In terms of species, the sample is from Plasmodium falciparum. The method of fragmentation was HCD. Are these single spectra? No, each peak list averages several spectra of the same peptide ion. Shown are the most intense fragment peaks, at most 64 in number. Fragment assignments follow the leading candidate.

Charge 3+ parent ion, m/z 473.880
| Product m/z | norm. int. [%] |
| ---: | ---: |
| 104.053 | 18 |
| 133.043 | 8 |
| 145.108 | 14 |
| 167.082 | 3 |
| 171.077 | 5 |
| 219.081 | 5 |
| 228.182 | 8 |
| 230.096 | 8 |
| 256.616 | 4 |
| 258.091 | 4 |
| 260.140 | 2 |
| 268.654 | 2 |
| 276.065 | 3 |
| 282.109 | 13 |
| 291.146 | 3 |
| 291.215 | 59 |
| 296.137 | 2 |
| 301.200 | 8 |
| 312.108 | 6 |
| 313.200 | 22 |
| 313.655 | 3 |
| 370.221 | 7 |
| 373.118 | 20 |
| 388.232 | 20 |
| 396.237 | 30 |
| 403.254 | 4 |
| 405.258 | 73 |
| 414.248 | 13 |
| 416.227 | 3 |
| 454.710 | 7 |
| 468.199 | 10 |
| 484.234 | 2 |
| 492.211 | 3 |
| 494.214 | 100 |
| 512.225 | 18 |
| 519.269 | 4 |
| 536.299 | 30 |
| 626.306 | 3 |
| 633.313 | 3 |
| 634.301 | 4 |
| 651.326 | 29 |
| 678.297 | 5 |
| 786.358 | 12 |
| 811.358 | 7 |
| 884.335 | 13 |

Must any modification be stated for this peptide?
Yes. Reportable: an iTRAQ 4-plex tag on the N-terminus, phosphorylation on S1, carbamidomethylation on C5 and an iTRAQ 4-plex tag on K9.

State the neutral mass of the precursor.
The m/z less the proton mass (1.00728), all multiplied by 3, is 1418.618 Da.

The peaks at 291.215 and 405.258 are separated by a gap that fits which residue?
Gap 114.043: asparagine (N), residue mass 114.043.

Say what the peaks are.
291.215 (y1), 405.258 (y2), 536.299 (y3), 268.654 (y3^2), 651.326 (y4), 811.358 (y5), 454.710 (y6^2), 312.108 (b1), 512.225 (b3), 884.335 (b6), 388.232 (y2-17), 519.269 (y3-17), 260.140 (y3-17^2), 633.313 (y4-18), 634.301 (y4-17), 313.200 (b2-98), 414.248 (b3-98), 494.214 (b3-18), 786.358 (b6-98), 484.234 (a3), 230.096 (int(PC(+57.02)-28)), 258.091 (int(PC(+57.02))), 276.065 (int(C(+57.02)D)), 373.118 (int(PC(+57.02)D)), 104.053 (imm(M)), 133.043 (imm(C(cam))), 145.108 (cleaved tag)

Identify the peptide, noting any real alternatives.
(+144.10)-S(+79.97)VTPC(+57.02)DMNK(+144.10) (99%)

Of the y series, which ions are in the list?
y1, y2, y3, y4, y5 and y6.

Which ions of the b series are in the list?
b1, b3 and b6.

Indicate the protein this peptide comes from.
Glideosome-associated protein 45 (GAP45, Q8I5I8), residues 156 to 164.